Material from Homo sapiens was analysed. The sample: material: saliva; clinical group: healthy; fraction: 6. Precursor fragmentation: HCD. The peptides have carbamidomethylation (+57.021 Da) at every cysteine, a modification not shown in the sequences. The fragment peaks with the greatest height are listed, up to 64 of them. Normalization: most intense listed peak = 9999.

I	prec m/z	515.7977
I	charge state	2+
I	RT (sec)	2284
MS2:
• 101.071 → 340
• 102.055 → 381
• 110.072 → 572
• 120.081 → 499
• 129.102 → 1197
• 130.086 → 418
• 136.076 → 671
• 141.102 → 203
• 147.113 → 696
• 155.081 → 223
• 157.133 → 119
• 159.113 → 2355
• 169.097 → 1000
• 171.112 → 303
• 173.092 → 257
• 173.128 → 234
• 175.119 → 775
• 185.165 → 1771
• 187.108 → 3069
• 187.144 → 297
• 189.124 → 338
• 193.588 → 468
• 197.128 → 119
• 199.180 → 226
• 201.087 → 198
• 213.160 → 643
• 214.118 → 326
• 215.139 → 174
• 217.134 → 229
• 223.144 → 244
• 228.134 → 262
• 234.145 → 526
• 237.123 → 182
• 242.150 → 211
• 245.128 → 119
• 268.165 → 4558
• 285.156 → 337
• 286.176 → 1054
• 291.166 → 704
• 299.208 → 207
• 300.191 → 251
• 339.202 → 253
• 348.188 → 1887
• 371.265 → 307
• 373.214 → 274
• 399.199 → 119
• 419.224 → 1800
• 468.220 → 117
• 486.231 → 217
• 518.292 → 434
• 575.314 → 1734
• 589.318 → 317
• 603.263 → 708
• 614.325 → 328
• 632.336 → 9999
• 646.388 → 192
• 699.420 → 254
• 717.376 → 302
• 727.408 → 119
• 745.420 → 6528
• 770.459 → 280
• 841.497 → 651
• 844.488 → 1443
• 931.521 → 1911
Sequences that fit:
1. VSVIGGVAGGSK [99%]
Mods: none
Chemical formula: C44H79N13O15
Calculated monoisotopic mass: 1029.5819 Da
Precursor mass error: -1.0 ppm
Share of listed intensity explained: 81%
Bond coverage: 11 of 11
Protein match: Puromycin-sensitive aminopeptidase (NPEPPS, P55786)
Protein positions: 810-821
Species: Homo sapiens
Neutral mass: 1029.581 Da
Order not shown by the fragments: none
Assigned peaks: 147.11 y_1, 234.15 y_2, 291.17 y_3, 348.19 y_4, 419.22 y_5, 518.29 y_6, 575.31 y_7, 632.34 y_8, 745.42 y_9, 373.21 y_9++, 844.49 y_10, 931.52 y_11, 187.11 b_2, 286.18 b_3, 129.10 y_1-H2O, 130.09 y_1-NH3, 614.33 y_8-H2O, 727.41 y_9-H2O, 169.10 b_2-H2O, 268.17 b_3-H2O, 159.11 a_2, 171.11 int IG, 185.17 int VI-CO, 213.16 int VI, 214.12 int GGV, 228.13 int IGG, 285.16 int GGVA, 300.19 int SVI